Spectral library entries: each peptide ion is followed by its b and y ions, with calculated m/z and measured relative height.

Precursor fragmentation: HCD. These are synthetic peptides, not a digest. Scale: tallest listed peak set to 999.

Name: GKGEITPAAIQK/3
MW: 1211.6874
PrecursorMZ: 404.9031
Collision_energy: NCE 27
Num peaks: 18
147.113 70 y1
186.124 90 b2
230.150 10 y4(2+)
243.145 20 b3
275.171 160 y2
293.663 180 b6(2+)
314.195 999 y6(2+)
342.190 20 b7(2+)
364.719 30 y7(2+)
372.188 170 b4
388.255 130 y3
459.293 340 y4
485.272 420 b5
530.330 370 y5
586.320 180 b6
627.382 949 y6
728.430 20 y7
754.409 20 b8

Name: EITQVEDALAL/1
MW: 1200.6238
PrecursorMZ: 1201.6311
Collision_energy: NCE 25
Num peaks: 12
243.134 30 b2
344.182 20 b3
472.240 140 b4
571.309 340 b5
631.330 40 y6
700.351 140 b6
730.398 30 y7
815.378 210 b7
886.415 999 b8
959.504 20 y9
999.499 749 b9
1070.536 430 b10

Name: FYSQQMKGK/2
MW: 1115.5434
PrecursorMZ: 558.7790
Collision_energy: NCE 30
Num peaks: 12
147.113 50 y1
204.134 140 y2
311.139 200 b2
332.229 110 y3
398.171 40 b3
403.713 150 y7(2+)
463.270 100 y4
485.245 260 y8(2+)
591.328 100 y5
719.387 90 y6
806.419 999 y7
969.482 160 y8

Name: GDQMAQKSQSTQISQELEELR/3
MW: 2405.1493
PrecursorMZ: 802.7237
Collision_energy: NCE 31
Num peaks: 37
173.056 100 b2
175.119 170 y1
288.203 220 y2
301.114 390 b3
330.190 10 y5(2+)
417.246 170 y3
423.692 10 b8(2+)
432.155 90 b4
458.740 10 y7(2+)
487.722 30 b9(2+)
503.192 140 b5
531.238 30 b10(2+)
546.288 240 y4
581.761 30 b11(2+)
631.250 80 b6
645.791 40 b12(2+)
659.372 330 y5
702.333 40 b13(2+)
759.345 30 b7
788.415 370 y6
846.377 60 b8
874.399 20 b16(2+)
888.460 60 y15(2+)
916.473 250 y7
952.490 20 y16(2+)
974.436 90 b9
988.008 50 y17(2+)
1003.505 999 y8
1053.528 20 y18(2+)
1061.468 40 b10
1116.589 360 y9
1162.516 30 b11
1244.648 100 y10
1290.574 40 b12
1345.696 30 y11
1432.728 30 y12
1647.818 20 y14

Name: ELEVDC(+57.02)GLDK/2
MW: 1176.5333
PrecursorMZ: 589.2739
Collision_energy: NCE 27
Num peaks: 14
147.113 60 y1
243.134 200 b2
262.140 140 y2
372.177 90 b3
375.224 30 y3
403.689 60 y7(2+)
432.245 160 y4
468.211 20 y8(2+)
524.753 30 y9(2+)
592.276 280 y5
707.303 999 y6
806.371 619 y7
935.414 549 y8
1048.498 20 y9

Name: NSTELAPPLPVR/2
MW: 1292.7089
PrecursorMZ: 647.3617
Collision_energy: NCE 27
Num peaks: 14
202.082 50 b2
303.130 10 b3
339.719 50 y6(2+)
371.240 50 y3
432.173 70 b4
545.257 50 b5
581.377 20 y5
616.294 90 b6
678.430 999 y6
749.467 270 y7
862.551 140 y8
923.483 10 b9
991.594 80 y9
1092.641 40 y10

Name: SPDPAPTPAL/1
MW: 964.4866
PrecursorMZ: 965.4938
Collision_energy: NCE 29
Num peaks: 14
185.092 30 b2
300.119 130 b3
300.192 999 y3
397.172 90 b4
401.239 60 y4
468.209 549 b5
498.292 999 y5
565.262 60 b6
569.329 70 y6
666.309 370 b7
666.382 450 y7
781.409 100 y8
834.399 200 b9
878.462 60 y9

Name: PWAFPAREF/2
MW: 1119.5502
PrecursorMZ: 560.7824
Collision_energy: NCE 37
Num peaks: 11
166.086 20 y1
284.139 400 b2
310.164 20 y5(2+)
355.176 210 b3
451.230 30 y3
502.245 20 b4
522.267 30 y4
619.320 599 y5
766.388 350 y6
837.425 999 y7
1023.505 440 y8

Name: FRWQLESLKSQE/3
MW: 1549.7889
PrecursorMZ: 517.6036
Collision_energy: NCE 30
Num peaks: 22
148.060 470 y1
245.632 10 b3(2+)
304.177 110 b2
309.661 260 b4(2+)
363.151 40 y3
366.203 80 b5(2+)
430.724 50 b6(2+)
490.256 100 b3
491.246 330 y4
531.277 20 y9(2+)
604.330 180 y5
618.315 999 b4
638.346 50 b10(2+)
691.362 599 y6
702.367 80 y11(2+)
731.399 410 b5
820.405 240 y7
860.441 110 b6
933.489 50 y8
947.473 40 b7
1060.557 60 b8
1061.547 30 y9